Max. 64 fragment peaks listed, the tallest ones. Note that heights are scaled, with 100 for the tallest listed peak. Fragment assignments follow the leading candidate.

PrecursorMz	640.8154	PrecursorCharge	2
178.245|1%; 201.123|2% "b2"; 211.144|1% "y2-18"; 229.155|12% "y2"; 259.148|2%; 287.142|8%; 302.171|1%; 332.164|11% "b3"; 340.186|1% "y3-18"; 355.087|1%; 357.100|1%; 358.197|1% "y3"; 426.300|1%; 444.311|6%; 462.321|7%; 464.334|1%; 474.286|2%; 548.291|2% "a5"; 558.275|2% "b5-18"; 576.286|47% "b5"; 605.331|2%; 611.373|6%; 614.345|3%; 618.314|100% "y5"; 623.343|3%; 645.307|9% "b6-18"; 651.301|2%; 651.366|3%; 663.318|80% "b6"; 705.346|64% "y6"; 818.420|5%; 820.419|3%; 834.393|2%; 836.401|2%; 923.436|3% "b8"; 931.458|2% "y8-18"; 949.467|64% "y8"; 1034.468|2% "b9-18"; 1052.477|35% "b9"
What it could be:
* SLMPFSPYEPL - firm, 99%
PTMs: none; Calculated monoisotopic mass: 1279.6159 Da; Intensity explained: 88%; Cleavages seen: 6 of 10; Source protein: Clusterin (CLU, P10909); Protein's organism: Homo sapiens; Order taken from the database: S1-L2, P4-F5, P7-Y8, P10-L11

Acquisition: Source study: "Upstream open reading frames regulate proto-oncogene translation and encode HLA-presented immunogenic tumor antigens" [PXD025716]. The sample was prepared from Homo sapiens. The sample: material: CD34-enriched hematopoietic progenitor cells from mobilized blood; clinical group: benign (no hematological malignancy); extract: HLA class I peptides (W6/32 immunoaffinity); method: nano-LC-MS/MS, Orbitrap Fusion Lumos, CID, positive. A protease was not used on the sample before the peptides were measured. Peptides were fragmented with CID.